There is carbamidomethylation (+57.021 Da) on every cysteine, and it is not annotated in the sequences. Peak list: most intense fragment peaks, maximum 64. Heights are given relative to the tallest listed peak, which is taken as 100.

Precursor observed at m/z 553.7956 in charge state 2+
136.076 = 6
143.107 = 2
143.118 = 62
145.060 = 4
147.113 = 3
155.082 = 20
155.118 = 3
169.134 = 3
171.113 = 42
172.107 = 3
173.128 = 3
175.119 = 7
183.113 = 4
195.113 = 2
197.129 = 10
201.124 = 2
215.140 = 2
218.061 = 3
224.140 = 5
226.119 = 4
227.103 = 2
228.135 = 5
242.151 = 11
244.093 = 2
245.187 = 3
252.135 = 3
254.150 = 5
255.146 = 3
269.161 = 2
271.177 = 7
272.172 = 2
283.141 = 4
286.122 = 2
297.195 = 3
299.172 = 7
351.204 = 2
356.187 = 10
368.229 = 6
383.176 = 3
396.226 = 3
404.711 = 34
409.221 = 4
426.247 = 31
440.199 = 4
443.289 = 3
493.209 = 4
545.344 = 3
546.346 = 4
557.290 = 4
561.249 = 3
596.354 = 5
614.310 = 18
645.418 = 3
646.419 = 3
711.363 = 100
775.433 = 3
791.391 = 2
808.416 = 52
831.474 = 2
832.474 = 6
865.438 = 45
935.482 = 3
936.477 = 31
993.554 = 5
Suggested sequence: GLAGPPGMPGPR (99%)
Formula: C48H79N15O13S
Calculated monoisotopic mass: 1105.5702 Da
Precursor error: +5.8 ppm
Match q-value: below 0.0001
Species: Mus musculus
Observed mass: 1105.577 Da
Matched peaks: y7 (711.363) | a2 (143.118) | y8 (808.416) | y9 (865.438) | b2 (171.113) | y8^2 (404.711) | y10 (936.477) | y4 (426.247) | internal GP (155.082) | y6 (614.310) | b3 (242.151) | y7^2 (356.187) | y1 (175.119) | a4 (271.177) | b4 (299.172) | a5 (368.229) | b3-H2O (224.140) | y5 (557.290) | y4-NH3 (409.221) | internal AGP (226.119) | internal PGMPG (440.199) | internal GPP (252.135) | y2-NH3 (255.146) | b5 (396.226) | internal PPGM (383.176) | internal PP (195.113) | internal PGM (286.122) | y8-NH3 (791.391) | y2 (272.172)

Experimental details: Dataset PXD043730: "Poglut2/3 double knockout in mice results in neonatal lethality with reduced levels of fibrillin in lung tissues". Sampled organism(s): Mus musculus. Digest: trypsin. Instrument and fragmentation method: Q Exactive, HCD.